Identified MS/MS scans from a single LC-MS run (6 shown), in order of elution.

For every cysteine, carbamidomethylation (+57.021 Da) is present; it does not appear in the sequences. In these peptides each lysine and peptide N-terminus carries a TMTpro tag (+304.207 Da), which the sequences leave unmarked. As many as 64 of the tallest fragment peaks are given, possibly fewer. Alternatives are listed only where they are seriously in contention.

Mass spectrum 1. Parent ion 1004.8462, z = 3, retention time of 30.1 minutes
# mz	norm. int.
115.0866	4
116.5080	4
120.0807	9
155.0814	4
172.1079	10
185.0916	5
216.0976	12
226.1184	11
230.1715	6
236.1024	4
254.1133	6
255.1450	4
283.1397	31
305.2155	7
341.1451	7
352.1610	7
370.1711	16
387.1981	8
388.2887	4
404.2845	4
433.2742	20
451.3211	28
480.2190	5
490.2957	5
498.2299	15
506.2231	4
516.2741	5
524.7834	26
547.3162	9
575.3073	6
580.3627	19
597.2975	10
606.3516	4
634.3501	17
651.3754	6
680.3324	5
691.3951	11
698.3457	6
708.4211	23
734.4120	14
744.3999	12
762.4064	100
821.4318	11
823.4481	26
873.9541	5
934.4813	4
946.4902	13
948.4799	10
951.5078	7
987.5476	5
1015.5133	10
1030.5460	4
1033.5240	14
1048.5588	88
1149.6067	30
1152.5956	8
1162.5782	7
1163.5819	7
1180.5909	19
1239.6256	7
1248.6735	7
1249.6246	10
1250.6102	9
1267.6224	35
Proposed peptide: QGGSQPSSFSPGQSQVTPQDQEK
Match probability: 99%
Mods: only the fixed ones
Taxon: Homo sapiens
Peak annotations: 762.4064: b5+ | 1048.5588: y6+ | 1267.6224: b10+ | 283.1397: internal-PGQ | 1149.6067: y7+ | 451.3211: y1+ | 823.4481: y4+ | 524.7834: y6++ | 708.4211: y3+ | 433.2742: b1+ | 580.3627: y2+ | 1180.5909: b9+ | 634.3501: b4+ | 370.1711: internal-GSQP | 498.2299: internal-PGQSQ | 734.4120: a5+ | 1033.5240: b8+ | 946.4902: b7+ | 744.3999: b5-H2O+ | 216.0976: internal-SQ | 226.1184: internal-QP | 691.3951: y3-NH3+ | 1249.6246: b10-H2O+ | 1015.5133: b8-H2O+ | 597.2975: internal-PGQSQV | 547.3162: b3+ | 120.0807: imm(F) | 1152.5956: a9+ | 305.2155: cleaved tag | 341.1451: internal-PQD | 1248.6735: y8+ | 1239.6256: a10+ | 1163.5819: b9-H2O+ M+1 | 1162.5782: b9-H2O+ | 951.5078: y5+ | 575.3073: y7++ | 516.2741: y6-NH3++ | 185.0916: internal-PS | 490.2957: b2+ | 934.4813: y5-NH3+ | 155.0814: internal-PG | 606.3516: a4+ | 1030.5460: y6-H2O+ | 506.2231: internal-PSSFS

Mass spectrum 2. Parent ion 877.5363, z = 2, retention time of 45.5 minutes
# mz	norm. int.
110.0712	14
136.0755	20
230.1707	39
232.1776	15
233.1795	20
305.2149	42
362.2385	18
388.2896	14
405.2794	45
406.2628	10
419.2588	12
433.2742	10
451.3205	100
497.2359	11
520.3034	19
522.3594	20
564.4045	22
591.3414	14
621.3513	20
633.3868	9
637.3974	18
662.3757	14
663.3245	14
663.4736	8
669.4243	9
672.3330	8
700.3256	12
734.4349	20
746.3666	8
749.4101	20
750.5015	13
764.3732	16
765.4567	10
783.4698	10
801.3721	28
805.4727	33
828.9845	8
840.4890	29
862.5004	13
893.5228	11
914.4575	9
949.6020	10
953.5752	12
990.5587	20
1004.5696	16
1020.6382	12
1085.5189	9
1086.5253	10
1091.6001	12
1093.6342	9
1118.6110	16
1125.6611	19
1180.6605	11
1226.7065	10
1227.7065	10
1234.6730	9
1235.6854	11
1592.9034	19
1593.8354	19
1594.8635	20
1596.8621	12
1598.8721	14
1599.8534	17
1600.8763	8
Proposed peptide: TNTLAAQSVIK
Match probability: 99%
Mods: only the fixed ones
Taxon: Homo sapiens
Peak annotations: 451.3205: y1+ | 305.2149: cleaved tag | 805.4727: b5+ | 564.4045: y2+ | 734.4349: b4+ | 621.3513: b3+ | 520.3034: b2+ | 1004.5696: b7+ | 750.5015: y4+ | 1020.6382: y7+ | 1091.6001: b8+ | 406.2628: b1+ | 949.6020: y6+ | 663.4736: y3+
Likely also present: NTAASLQQWK (2+), giving 591.3414: b3+ | 637.3974: y2+ | 662.3757: b4+ | 749.4101: b5+ | 765.4567: y3+ | 862.5004: b6+ | 990.5587: b7+ | 1093.6342: y6+ | 1118.6110: b8+

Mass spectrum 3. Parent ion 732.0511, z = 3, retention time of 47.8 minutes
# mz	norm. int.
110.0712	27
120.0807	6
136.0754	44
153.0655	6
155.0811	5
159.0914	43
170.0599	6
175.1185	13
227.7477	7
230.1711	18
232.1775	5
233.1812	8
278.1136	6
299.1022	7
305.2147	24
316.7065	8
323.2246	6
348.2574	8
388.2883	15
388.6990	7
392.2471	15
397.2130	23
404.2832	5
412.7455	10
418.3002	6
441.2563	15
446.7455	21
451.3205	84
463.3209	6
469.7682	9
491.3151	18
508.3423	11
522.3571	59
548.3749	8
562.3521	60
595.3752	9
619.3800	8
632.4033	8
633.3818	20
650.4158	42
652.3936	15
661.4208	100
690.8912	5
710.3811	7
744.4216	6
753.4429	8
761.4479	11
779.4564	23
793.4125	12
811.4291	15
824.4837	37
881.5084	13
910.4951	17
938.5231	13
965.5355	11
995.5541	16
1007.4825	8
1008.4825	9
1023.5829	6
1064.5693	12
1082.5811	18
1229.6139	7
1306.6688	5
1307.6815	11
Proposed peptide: SVAVYGGGSM[Oxidation]WEQAK
Match probability: 99%
Mods: oxidation on M10
Taxon: Homo sapiens
Peak annotations: 661.4208: b4+ | 451.3205: y1+ | 562.3521: b3+ | 522.3571: y2+ | 136.0754: imm(Y) | 159.0914: imm(W) | 650.4158: y3+ | 824.4837: b5+ | 305.2147: cleaved tag | 779.4564: y4+ | 1082.5811: b9+ | 491.3151: b2+ | 995.5541: b8+ | 392.2471: b1+ | 938.5231: b7+ | 881.5084: b6+ | 1064.5693: b9-H2O+ | 761.4479: y4-H2O+ | 965.5355: y5+ | 632.4033: y3-H2O+ | 1229.6139: b10+ | 278.1136: internal-YGG | 463.3209: a2+ | 1306.6688: y10-CH4SO+

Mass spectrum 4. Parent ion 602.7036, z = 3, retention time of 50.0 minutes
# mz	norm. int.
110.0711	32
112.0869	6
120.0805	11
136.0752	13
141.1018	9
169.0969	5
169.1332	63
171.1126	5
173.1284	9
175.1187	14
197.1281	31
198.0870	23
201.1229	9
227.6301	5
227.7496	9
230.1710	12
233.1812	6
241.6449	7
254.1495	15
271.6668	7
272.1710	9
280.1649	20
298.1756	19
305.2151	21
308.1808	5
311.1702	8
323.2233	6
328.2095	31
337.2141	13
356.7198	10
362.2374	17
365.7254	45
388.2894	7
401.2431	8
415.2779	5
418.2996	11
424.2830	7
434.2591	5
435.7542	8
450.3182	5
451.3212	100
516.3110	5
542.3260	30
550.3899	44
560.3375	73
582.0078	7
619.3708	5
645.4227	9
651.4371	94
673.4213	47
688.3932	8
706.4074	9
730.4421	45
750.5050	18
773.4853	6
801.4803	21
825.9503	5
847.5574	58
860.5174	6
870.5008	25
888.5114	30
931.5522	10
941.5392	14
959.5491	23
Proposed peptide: GPTLGASAPVTVK
Match probability: 99%
Mods: only the fixed ones
Taxon: Homo sapiens
Peak annotations: 451.3212: y1+ | 651.4371: y3+ | 560.3375: b3+ | 169.1332: internal-PV-CO | 847.5574: y5+ | 673.4213: b4+ | 730.4421: b5+ | 550.3899: y2+ | 197.1281: internal-PV | 888.5114: b7+ | 542.3260: b3-H2O+ | 870.5008: b7-H2O+ | 959.5491: b8+ | 801.4803: b6+ | 305.2151: cleaved tag | 280.1649: internal-PVT-H2O | 298.1756: internal-PVT | 750.5050: y4+ | 362.2374: b1+ | 941.5392: b8-H2O+ | 931.5522: a8+ | 141.1018: internal-AP-CO | 173.1284: internal-VT-CO | 645.4227: a4+ | 201.1229: internal-VT | 424.2830: y5++ | 860.5174: a7+ | 773.4853: a6+ | 169.0969: internal-AP | 171.1126: internal-LG | 415.2779: y5-H2O++

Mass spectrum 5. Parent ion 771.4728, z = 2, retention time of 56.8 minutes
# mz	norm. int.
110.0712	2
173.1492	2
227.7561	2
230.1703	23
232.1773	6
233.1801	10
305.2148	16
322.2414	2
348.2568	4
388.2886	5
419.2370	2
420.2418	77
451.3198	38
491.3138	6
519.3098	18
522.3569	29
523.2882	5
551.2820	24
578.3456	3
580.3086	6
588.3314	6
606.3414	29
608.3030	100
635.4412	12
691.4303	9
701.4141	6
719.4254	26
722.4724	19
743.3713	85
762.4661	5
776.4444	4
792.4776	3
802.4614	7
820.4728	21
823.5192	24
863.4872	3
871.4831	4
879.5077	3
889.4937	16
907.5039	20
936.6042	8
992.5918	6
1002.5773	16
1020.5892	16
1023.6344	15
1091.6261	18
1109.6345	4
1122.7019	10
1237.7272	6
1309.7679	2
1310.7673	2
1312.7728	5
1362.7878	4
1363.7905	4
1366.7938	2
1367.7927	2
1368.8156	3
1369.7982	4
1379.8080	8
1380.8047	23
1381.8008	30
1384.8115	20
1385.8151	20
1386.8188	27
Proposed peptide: DVSLTSLAK
Match probability: 99%
Mods: only the fixed ones
Taxon: Homo sapiens
Peak annotations: 420.2418: b1+ | 451.3198: y1+ | 522.3569: y2+ | 606.3414: b3+ | 719.4254: b4+ | 823.5192: y5+ | 820.4728: b5+ | 907.5039: b6+ | 722.4724: y4+ | 519.3098: b2+ | 1091.6261: b8+ | 1020.5892: b7+ | 305.2148: cleaved tag | 889.4937: b6-H2O+ | 1002.5773: b7-H2O+ | 1023.6344: y7+ | 635.4412: y3+ | 1122.7019: y8+ | 691.4303: a4+ | 936.6042: y6+ | 802.4614: b5-H2O+ | 992.5918: a7+ | 701.4141: b4-H2O+ | 588.3314: b3-H2O+ | 491.3138: a2+ | 762.4661: precursor-H2O++ | 578.3456: a3+ | 792.4776: a5+ | 879.5077: a6+

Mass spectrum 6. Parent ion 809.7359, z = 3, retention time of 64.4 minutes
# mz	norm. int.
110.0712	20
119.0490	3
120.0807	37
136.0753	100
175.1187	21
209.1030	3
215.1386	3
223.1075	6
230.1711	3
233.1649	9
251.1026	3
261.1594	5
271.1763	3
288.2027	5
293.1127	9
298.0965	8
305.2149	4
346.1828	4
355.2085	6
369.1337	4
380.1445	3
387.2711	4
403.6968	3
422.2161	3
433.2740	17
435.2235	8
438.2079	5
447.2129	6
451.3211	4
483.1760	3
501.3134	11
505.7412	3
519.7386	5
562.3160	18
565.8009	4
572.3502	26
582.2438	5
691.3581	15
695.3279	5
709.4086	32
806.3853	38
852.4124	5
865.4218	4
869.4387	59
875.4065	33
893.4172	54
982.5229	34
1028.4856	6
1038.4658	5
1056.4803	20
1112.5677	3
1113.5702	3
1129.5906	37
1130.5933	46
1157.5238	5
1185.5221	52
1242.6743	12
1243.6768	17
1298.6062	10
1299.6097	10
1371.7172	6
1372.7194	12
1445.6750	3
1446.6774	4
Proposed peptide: QEEDSYEIFICHANVIR
Match probability: 99%
Mods: only the fixed ones
Taxon: Homo sapiens
Peak annotations: 136.0753: imm(Y) | 869.4387: y7+ | 893.4172: b5+ | 1185.5221: b7+ | 1130.5933: y9+ M+1 | 806.3853: b4+ | 120.0807: imm(F) | 1129.5906: y9+ | 982.5229: y8+ | 875.4065: b5-H2O+ | 709.4086: y6+ | 572.3502: y5+ | 175.1187: y1+ | 1056.4803: b6+ | 110.0712: imm(H) | 562.3160: b2+ | 433.2740: b1+ | 1243.6768: y10+ M+1 | 691.3581: b3+ | 1242.6743: y10+ | 501.3134: y4+ | 1299.6097: b8+ M+1 | 1298.6062: b8+ | 293.1127: internal-YE | 233.1649: internal-IF-CO | 298.0965: internal-CH | 435.2235: y7++ | 1371.7172: y11+ | 1028.4856: a6+ | 355.2085: y6++ | 223.1075: internal-SY-CO | 288.2027: y2+ | 1157.5238: a7+ | 1038.4658: b6-H2O+ | 261.1594: internal-IF | 852.4124: y7-NH3+ | 865.4218: a5+ | 1446.6774: b9+ M+1 | 305.2149: cleaved tag | 369.1337: internal-CHA | 387.2711: y3+ | 380.1445: internal-SYE | 251.1026: internal-SY | 271.1763: y2-NH3+ | 483.1760: internal-CHAN | 209.1030: internal-HA | 1113.5702: y9-NH3+ M+1 | 1445.6750: b9+ | 422.2161: internal-HANV | 1112.5677: y9-NH3+

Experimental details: Sample from Homo sapiens. The sample: material: cells. Proteins were subjected to digestion with trypsin. Fragment ions were generated by HCD.